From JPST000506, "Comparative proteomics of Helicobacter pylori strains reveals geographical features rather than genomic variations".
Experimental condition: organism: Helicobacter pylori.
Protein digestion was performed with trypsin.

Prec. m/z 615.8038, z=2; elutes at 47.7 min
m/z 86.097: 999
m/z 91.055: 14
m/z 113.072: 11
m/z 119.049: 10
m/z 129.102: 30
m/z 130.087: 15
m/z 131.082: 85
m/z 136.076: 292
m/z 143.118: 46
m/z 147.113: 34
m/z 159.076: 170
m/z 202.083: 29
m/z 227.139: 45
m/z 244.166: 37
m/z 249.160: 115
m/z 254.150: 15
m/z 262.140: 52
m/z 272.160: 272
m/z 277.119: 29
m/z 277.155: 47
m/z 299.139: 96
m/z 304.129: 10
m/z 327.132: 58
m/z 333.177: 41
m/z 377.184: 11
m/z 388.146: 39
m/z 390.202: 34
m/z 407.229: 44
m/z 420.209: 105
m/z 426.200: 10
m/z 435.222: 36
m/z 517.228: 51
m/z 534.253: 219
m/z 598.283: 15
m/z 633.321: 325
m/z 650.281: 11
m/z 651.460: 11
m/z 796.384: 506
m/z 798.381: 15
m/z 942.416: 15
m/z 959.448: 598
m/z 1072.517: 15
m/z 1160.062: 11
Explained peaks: 86.097: Imm-L/I | 959.448: y8 | 796.384: y7 | 633.321: y6 | 136.076: Imm-Y | 272.160: b3 | 534.253: y5 | 159.076: b2 | 249.160: IY-CO internal | 420.209: y4 | 299.139: YY-CO internal | 131.082: a2 | 327.132: YY internal | 262.140: y2 | 517.228: y5-NH3 | 277.155: IY internal | 407.229: a4 | 333.177: y3 | 388.146: NSAD internal | 244.166: a3 | 435.222: b4 | 147.113: y1 | 129.102: y1-H2O | 202.083: NS internal | 130.087: y1-NH3 | 598.283: b5 | 942.416: y8-NH3 | 254.150: b3-H2O | 377.184: YVN internal | 426.200: YYV internal
Candidate sequences:
  TGIYYVNSADK - confident, 99%
Calculated monoisotopic mass: 1229.5928 Da; Precursor mass error: +0.2 ppm; Bonds covered: 9 of 10; Protein's organism: Helicobacter pylori; Observed mass: 1229.593 Da; Residues whose order the peaks leave open: T1-G2